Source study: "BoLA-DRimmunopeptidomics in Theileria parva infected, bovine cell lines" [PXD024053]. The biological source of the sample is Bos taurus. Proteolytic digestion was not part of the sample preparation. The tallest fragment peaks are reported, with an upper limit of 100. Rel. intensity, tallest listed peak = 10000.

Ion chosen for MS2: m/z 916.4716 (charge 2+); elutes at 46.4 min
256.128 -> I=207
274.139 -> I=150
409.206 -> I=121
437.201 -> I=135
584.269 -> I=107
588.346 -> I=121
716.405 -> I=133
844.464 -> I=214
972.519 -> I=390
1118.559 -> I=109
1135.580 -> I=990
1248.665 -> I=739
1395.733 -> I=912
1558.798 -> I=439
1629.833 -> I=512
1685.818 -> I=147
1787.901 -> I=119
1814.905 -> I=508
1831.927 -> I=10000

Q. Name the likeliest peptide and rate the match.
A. TTAYFLYQQQGRLDK (confidence 0.99)

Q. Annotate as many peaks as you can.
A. 588.346 -> y5, 716.405 -> y6, 844.464 -> y7, 972.519 -> y8, 1135.580 -> y9, 1248.665 -> y10, 1395.733 -> y11, 1558.798 -> y12, 1629.833 -> y13, 274.139 -> b3, 437.201 -> b4, 584.269 -> b5, 1685.818 -> b14, 1118.559 -> y9-NH3, 256.128 -> b3-H2O, 409.206 -> a4, 1831.927 -> precursor

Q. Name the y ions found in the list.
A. y5, y6, y7, y8, y9, y10, y11, y12 and y13.

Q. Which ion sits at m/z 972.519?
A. For m/z 972.519, the assignment is y8: the last 8 residues (QQQGRLDK), charge 1+.

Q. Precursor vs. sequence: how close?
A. The m/z should be 916.4705 in theory, so the error is +1.2 ppm.